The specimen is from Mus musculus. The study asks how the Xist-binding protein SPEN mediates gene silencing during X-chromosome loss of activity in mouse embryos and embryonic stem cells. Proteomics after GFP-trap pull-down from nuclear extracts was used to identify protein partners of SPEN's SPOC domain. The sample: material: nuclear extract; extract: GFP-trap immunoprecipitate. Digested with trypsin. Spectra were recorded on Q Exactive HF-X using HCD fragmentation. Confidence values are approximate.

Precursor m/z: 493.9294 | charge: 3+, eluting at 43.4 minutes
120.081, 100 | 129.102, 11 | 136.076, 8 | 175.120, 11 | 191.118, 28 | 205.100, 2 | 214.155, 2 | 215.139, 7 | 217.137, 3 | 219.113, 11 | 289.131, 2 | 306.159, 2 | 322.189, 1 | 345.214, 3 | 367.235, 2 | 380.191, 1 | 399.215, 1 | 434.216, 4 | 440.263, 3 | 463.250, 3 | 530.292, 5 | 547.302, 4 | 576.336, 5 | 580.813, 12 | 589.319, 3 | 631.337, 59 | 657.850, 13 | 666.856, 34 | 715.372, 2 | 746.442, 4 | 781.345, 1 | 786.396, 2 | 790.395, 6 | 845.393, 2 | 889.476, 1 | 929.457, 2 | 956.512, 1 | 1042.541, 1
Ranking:
- FATTLRNEIQMR: 99%
Formula: C63H106N20O19S | Calculated monoisotopic mass: 1478.7664 Da | Error: -0.0 ppm | Explained intensity: 81% | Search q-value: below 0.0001 | Protein: Protein Shroom2 (Shroom2, A2ALU4) | Protein positions: 648-659 | Taxon: Mus musculus
Annotated peaks: {"175.120": "y1", "306.159": "y2", "434.216": "y3", "547.302": "y4", "530.292": "y8²⁺", "580.813": "y9²⁺", "631.337": "y10²⁺", "666.856": "y11²⁺", "219.113": "b2", "289.131": "y2-NH3", "929.457": "y7-NH3", "1042.541": "y8-NH3", "657.850": "y11-H2O²⁺", "191.118": "a2", "215.139": "internal TL", "120.081": "imm(F)"}